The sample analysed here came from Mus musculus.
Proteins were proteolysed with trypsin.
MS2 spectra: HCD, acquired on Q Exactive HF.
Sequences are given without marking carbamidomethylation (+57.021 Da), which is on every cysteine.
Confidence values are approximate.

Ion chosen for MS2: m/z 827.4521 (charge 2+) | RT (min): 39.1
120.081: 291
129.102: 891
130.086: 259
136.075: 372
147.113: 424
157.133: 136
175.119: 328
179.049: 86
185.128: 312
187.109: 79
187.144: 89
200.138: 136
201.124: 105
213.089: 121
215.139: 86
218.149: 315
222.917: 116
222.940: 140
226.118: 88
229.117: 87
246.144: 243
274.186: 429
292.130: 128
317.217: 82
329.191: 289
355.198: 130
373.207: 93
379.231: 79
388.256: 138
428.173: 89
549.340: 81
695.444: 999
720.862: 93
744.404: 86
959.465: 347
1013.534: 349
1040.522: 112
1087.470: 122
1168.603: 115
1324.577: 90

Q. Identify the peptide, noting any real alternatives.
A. IASTLKDN(+0.98)DPPIAVAK - good, 90%

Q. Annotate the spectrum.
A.
695.444 y7
129.102 y1-H2O
147.113 y1
959.465 b9
218.149 y2
185.128 b2
130.086 y1-NH3
388.256 y4
157.133 a2
200.138 y2-H2O
355.198 b4-H2O
213.089 int(DP)
1040.522 y10
201.124 y2-NH3
373.207 b4
187.144 int(TL-CO)
215.139 int(TL)
317.217 y3
549.340 int(PPIAVA)
379.231 int(PPIA)